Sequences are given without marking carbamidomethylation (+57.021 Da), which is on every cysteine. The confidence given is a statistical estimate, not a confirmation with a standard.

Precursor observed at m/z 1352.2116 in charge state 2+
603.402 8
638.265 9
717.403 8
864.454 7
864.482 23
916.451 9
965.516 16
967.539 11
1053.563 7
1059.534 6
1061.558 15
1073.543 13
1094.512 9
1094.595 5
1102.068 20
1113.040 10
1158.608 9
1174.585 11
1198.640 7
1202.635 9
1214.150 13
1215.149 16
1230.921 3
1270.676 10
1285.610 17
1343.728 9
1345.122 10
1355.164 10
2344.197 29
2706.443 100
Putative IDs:
- IYLIGGNNSQPLPEIETFDLITQK (confidence 60%)
Peak labels:
717.403,y6
864.482,y7 +F
965.516,y8 +T
1214.150,y22++
1270.676,b12
1343.728,precursor-NH3++

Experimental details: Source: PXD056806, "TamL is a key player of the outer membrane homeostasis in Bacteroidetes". Species: Flavobacterium johnsoniae. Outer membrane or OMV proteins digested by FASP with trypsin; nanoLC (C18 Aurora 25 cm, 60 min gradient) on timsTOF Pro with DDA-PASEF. The sample: medium: CYE medium. Digestion enzyme: trypsin. Acquisition was done on timsTOF Pro.